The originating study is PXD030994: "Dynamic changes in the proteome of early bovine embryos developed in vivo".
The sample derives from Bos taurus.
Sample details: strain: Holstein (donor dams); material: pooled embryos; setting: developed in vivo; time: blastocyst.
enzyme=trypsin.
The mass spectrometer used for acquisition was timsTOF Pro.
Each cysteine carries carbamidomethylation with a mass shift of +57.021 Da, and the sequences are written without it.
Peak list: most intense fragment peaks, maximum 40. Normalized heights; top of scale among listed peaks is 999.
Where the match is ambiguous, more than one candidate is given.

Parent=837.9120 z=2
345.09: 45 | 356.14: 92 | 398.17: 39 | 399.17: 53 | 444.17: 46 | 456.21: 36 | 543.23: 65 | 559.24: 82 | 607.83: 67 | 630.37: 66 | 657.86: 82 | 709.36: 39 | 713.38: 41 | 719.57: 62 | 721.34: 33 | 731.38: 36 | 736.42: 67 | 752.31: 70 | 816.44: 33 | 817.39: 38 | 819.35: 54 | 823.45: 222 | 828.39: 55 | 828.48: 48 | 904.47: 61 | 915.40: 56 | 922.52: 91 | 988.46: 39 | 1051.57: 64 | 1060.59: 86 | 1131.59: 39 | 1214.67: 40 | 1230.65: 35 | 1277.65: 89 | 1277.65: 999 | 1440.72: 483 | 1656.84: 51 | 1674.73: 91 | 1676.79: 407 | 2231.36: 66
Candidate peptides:
#1 FSYIDLDKELEFR [0.50]
Peaks accounted for: 1277.65 is y10+ | 1440.72 is y11+ | 398.17 is b3+